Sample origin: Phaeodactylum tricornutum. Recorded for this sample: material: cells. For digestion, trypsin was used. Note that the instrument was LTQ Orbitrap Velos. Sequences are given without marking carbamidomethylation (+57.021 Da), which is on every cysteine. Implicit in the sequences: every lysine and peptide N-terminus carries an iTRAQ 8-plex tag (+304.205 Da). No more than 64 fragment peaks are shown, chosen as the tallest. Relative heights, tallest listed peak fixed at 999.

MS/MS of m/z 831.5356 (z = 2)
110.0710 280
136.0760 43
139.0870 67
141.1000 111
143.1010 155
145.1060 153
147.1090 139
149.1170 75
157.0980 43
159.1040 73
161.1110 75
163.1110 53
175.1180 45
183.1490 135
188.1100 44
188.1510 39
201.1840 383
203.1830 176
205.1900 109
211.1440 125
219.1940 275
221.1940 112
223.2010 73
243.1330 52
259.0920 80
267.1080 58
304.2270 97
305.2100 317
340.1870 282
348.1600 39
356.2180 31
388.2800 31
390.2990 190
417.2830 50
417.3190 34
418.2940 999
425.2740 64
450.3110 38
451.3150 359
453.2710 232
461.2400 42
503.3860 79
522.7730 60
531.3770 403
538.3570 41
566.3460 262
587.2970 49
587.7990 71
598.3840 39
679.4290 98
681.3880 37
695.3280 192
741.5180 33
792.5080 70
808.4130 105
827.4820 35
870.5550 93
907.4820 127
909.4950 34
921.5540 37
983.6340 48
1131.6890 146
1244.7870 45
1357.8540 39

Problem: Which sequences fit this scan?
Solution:
1. ILPLELIDK: 99%

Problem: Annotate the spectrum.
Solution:
whole tag: 305.21
internal PLE: 340.19
internal LEL: 356.22
a1: 390.30
b1: 418.29
y1: 451.32
internal LPLE: 453.27
a2: 503.39
b2: 531.38
y2: 566.35
y3: 679.43
b4: 741.52
y4: 792.51
b5: 870.56
y5: 921.55
b6: 983.63
y7: 1131.69
y8: 1244.79